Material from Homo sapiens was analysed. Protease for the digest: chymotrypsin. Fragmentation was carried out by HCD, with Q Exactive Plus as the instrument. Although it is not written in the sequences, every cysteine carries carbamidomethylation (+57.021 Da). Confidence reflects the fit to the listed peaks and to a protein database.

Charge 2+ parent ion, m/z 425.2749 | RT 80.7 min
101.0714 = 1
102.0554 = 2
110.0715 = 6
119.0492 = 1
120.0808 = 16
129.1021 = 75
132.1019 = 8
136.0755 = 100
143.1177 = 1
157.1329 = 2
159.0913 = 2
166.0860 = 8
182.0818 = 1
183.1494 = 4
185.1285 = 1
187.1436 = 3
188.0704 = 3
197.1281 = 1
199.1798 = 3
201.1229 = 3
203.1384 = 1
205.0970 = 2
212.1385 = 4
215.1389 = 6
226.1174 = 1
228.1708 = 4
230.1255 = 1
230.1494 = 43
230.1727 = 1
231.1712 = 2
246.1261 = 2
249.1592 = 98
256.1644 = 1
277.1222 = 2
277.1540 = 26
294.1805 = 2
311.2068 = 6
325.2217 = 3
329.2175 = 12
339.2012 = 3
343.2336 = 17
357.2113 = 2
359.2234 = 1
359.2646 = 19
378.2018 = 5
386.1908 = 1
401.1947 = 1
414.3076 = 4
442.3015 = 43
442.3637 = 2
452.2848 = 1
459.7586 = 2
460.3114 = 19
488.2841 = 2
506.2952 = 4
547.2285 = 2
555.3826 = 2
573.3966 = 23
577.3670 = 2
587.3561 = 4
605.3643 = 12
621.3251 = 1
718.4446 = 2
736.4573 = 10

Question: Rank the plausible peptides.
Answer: LYITKVL - 99%

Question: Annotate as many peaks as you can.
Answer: {"132.1019": "y1", "136.0755": "Imm-Y", "187.1436": "int. IT-CO", "197.1281": "int. IT-H2O", "212.1385": "int. TK-H2O", "215.1389": "int. IT", "228.1708": "int. KV", "230.1494": "int. TK", "231.1712": "y2", "249.1592": "a2", "277.1540": "b2", "311.2068": "int. TKV-H2O", "325.2217": "int. ITK-H2O", "329.2175": "int. TKV", "343.2336": "int. ITK", "359.2646": "y3", "378.2018": "int. YIT", "442.3015": "y4-H2O", "460.3114": "y4", "506.2952": "int. YITK", "555.3826": "y5-H2O", "573.3966": "y5", "718.4446": "b6", "736.4573": "y6"}